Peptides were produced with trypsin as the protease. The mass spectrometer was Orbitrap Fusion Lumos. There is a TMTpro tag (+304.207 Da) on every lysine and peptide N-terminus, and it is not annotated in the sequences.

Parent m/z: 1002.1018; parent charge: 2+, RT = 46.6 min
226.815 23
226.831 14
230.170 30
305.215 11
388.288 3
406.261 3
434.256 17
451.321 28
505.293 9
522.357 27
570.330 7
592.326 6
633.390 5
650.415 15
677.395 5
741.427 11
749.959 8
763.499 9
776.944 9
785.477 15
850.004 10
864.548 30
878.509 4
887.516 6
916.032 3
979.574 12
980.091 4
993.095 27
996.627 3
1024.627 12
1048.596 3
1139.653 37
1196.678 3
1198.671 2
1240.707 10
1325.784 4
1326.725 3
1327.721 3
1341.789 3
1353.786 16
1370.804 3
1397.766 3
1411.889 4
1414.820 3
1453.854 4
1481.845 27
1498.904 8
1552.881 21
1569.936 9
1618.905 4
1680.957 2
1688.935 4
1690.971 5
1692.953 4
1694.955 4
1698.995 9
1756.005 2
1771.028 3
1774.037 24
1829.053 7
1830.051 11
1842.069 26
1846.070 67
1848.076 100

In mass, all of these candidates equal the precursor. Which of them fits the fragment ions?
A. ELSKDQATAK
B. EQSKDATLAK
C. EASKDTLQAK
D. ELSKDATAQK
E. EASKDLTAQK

Pick C, EASKDTLQAK.

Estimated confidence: 99%
Annotated peaks: 451.32 y1+ | 522.36 y2+ | 650.42 y3+ | 763.50 y4+ | 864.55 y5+ | 979.57 y6+ | 1498.90 y8+ | 749.96 y8++ | 1569.94 y9+ | 785.48 y9++ | 434.26 b1+ | 505.29 b2+ | 592.33 b3+ | 1024.63 b4+ | 1139.65 b5+ | 570.33 b5++ | 1240.71 b6+ | 1353.79 b7+ | 677.40 b7++ | 1481.85 b8+ | 741.43 b8++ | 1552.88 b9+ | 776.94 b9++ | 633.39 y3-NH3+ | 406.26 a1+ | 996.63 a4+ | 1325.78 a7+ | 1453.85 a8+ | 993.10 p-H2O++ | 305.22 intact tag